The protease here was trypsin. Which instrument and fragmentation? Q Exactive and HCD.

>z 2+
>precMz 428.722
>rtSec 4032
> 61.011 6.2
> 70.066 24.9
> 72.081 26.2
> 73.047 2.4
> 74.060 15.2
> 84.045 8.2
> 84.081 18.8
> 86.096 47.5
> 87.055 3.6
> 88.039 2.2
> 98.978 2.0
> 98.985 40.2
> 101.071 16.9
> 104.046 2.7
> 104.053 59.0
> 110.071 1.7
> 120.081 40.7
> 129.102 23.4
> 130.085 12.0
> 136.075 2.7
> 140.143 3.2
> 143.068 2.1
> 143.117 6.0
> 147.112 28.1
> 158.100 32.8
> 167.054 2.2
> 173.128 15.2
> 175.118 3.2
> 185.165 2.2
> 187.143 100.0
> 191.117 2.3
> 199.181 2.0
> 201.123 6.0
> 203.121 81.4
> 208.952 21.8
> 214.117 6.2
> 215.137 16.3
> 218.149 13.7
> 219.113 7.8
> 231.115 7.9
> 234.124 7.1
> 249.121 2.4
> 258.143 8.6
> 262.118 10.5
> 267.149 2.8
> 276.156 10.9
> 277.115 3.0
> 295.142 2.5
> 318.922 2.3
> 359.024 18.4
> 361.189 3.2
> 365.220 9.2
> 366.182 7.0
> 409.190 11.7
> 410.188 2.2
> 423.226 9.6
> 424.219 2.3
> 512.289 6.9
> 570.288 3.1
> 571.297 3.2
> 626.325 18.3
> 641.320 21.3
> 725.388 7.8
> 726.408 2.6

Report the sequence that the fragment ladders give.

Since the precursor at m/z 428.722 has charge 2+, its neutral mass is 855.429 Da.

y series read C-terminus first; origin at water plus a proton (19.018):
y1 147.112: +128.094 = K
y2 218.149: +71.037 = A
y3 365.220: +147.071 = F
y4 512.289: +147.069 = F
y5 626.325: +114.036 = N
y6 725.388: +99.063 = V
End of the y ladder to MH+: 131.05 = M

Record: peptide MVNFFAK, matched; mass 855.431 Da, calculated.

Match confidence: very high
What each peak is: imm V at 72.08, imm K-NH3 at 84.08, imm N at 87.06, imm M at 104.05, imm F at 120.08, y_1-H2O at 129.10, y_1-NH3 at 130.09, y_1 at 147.11, y_2-NH3 at 201.12, a_2 at 203.12, y_2 at 218.15, b_2 at 231.12, int. VNF at 361.19, y_3 at 365.22, int. FFA at 366.18, y_4 at 512.29, y_5 at 626.33, y_6 at 725.39